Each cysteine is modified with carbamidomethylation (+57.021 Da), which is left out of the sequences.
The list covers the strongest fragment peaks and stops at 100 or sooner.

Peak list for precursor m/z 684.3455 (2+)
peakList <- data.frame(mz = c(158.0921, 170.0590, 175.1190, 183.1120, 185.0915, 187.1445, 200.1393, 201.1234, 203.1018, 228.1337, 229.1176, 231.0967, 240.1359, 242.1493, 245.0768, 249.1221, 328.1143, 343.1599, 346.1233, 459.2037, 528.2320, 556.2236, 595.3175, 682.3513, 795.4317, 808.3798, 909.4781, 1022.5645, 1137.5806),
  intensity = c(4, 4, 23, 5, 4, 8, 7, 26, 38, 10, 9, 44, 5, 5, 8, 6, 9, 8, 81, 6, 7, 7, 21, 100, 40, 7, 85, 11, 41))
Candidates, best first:
- TEDINISGSLYR, probability 99%
Modifications: none
Chemical formula: C58H94N16O22
Monoisotopic mass: 1366.6729 Da
Intensity explained: 93%
Measured neutral mass: 1366.676 Da
Order not fixed by the main ion series: T1-E2, G8-Y11
Peak identities: {"158.0921": "y1-NH3", "175.1190": "y1", "183.1120": "internal IS-H2O", "200.1393": "internal IN-CO", "201.1234": "internal IS", "203.1018": "a2", "228.1337": "internal IN", "229.1176": "internal DI", "231.0967": "b2", "245.0768": "internal ED", "328.1143": "b3-H2O", "343.1599": "internal DIN", "346.1233": "b3", "459.2037": "b4", "556.2236": "b5-NH3", "595.3175": "y5", "682.3513": "y6", "795.4317": "y7", "909.4781": "y8", "1022.5645": "y9", "1137.5806": "y10"}

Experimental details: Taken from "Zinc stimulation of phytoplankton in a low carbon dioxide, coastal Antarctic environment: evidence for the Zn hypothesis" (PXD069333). Digestion enzyme: trypsin. The mass spectrometer was Orbitrap Fusion.